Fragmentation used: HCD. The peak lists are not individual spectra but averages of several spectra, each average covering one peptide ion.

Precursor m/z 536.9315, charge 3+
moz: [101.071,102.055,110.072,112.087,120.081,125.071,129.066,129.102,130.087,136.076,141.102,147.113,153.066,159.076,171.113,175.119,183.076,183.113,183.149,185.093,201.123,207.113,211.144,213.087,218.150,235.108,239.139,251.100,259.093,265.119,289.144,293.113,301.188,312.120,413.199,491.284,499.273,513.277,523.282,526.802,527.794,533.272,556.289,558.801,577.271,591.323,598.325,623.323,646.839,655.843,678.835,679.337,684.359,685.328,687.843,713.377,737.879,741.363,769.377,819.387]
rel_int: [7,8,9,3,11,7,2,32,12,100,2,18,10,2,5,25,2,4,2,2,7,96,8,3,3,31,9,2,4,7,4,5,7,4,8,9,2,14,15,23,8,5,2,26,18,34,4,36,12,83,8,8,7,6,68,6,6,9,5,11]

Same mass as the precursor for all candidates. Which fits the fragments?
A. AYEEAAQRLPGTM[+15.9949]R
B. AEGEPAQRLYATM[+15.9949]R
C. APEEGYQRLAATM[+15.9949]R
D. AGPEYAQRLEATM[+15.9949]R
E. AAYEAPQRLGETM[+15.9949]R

It is A, AYEEAAQRLPGTM[+15.9949]R. The counts of b and y ions that match are 9 for A, 3 for B, 2 for C, 3 for D and 2 for E.

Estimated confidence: 0.99
Ions assigned:
* 101.07 = imm Q
* 102.06 = imm E
* 112.09 = imm R-NH3
* 136.08 = imm Y
* 153.07 = y2-NH3^2
* 159.08 = internal GT
* 175.12 = y1
* 183.15 = internal LP-CO
* 207.11 = a2
* 211.14 = internal LP
* 235.11 = b2
* 259.09 = internal EE
* 265.12 = internal YE-CO
* 289.14 = y5^2
* 293.11 = internal YE
* 491.28 = y9-CH4SO^2
* 513.28 = y5-CH4SO
* 523.28 = y9^2
* 526.80 = y10-CH4SO^2
* 558.80 = y10^2
* 577.27 = y5
* 591.32 = y11-CH4SO^2
* 623.32 = y11^2
* 655.84 = y12-CH4SO^2
* 678.84 = y12-H2O^2
* 679.34 = y12-NH3^2
* 687.84 = y12^2
* 769.38 = y13^2